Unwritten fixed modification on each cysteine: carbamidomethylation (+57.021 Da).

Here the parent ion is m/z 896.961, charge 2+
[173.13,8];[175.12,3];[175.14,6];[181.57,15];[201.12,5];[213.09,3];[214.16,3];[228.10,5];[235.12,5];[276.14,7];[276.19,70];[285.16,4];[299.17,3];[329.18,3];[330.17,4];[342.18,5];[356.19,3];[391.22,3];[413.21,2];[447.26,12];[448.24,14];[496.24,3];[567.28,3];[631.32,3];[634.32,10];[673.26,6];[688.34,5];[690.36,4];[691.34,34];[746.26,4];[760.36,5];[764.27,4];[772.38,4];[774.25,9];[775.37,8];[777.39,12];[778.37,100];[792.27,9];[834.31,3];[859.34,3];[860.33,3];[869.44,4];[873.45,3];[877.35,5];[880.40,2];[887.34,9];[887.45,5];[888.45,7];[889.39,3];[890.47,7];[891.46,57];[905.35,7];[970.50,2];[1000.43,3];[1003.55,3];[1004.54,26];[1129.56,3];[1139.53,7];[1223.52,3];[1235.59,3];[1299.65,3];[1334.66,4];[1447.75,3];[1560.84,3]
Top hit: SLETTANK(ac)AGNK(ac)FQLS (prob. 40%)
Assigned peaks: {"173.13": "a2", "201.12": "b2", "329.18": "y3-H2O", "330.17": "b3", "869.44": "b8-H2O", "887.45": "b8", "888.45": "prec-NH3++", "1129.56": "b11", "1299.65": "b12"}

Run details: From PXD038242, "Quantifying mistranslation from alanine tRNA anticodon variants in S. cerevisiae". Species sampled: Saccharomyces cerevisiae. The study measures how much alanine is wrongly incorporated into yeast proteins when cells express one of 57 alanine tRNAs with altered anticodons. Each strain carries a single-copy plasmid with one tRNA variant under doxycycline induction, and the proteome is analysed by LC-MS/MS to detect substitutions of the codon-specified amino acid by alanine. Experimental condition: material: cells; medium: medium lacking leucine and uracil. The proteins underwent trypsin digestion. Spectra from Orbitrap Eclipse, fragmentation method HCD.